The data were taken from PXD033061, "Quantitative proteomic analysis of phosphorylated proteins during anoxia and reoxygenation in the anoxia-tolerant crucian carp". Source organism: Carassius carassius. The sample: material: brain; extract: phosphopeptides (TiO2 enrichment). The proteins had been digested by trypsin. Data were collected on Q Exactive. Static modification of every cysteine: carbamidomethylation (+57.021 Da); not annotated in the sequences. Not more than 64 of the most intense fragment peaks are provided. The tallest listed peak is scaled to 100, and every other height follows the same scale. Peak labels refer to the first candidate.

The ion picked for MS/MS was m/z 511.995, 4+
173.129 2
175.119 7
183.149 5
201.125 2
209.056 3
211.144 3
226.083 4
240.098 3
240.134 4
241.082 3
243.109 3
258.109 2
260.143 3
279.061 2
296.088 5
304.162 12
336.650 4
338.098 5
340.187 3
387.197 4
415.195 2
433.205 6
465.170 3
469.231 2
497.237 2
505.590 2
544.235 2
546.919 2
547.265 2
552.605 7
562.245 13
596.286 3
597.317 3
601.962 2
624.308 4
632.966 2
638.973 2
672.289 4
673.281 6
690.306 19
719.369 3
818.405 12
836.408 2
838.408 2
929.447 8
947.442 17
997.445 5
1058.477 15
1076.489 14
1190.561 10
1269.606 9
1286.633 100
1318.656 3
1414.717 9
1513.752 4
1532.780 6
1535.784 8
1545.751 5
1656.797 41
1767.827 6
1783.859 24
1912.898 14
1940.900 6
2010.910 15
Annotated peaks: y1 = 175.119 | y2 = 304.162 | y3 = 433.205 | y4 = 562.245 | y5 = 690.306 | y6 = 818.405 | y7 = 947.442 | y8 = 1076.489 | y10 = 1286.633 | y11 = 1414.717 | y12 = 1545.751 | b2 = 243.109 | y3-H2O = 415.195 | y4-H2O = 544.235 | y5-H2O = 672.289 | y5-NH3 = 673.281 | y5-H2O++ = 336.650 | y8-H2O = 1058.477 | y10-NH3 = 1269.606 | y13-NH3 = 1656.797 | y15-H2O = 1912.898 | b2-NH3 = 226.083 | internal-PL-CO = 183.149 | internal-PL = 211.144 | internal-QE-H2O = 240.098 | internal-QE = 258.109 | internal-MK = 260.143 | internal-PLE = 340.187 | internal-PLEE = 469.231
Possible sequences:
1. NQEQMKPLEEKQEEER [0.99]
PTMs: none | Elemental formula: C83H137N25O33S | Intensity explained: 67% | Cleavages seen: 12 of 15 | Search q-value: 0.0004 | Measured neutral mass: 2043.951 Da | Order not fixed by the main ion series: N1-Q2, E3-Q4, P7-L8